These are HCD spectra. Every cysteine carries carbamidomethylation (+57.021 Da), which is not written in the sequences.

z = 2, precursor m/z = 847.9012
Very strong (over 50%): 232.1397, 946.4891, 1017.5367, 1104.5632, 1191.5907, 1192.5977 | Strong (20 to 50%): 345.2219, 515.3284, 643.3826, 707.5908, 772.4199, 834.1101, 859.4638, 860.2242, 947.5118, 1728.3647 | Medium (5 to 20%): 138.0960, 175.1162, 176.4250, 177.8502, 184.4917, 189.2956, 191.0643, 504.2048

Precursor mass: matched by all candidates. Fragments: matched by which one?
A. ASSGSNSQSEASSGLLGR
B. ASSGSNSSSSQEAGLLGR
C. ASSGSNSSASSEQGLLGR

C, peptide ASSGSNSSASSEQGLLGR. Matched b and y ion counts: 7 for A, 8 for B and 12 for C.

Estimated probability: 99%
Annotation: y(1) +R (175.1162), y(2) +G (232.1397), y(3) +L (345.2219), y(5) +GL (515.3284), y(6) +Q (643.3826), y(7) +E (772.4199), y(8) +S (859.4638), y(9) +S (946.4891), y(10) +A (1017.5367), y(11) +S (1104.5632), y(12) +S (1191.5907), b(6) (504.2048), y(12) 13C (1192.5977)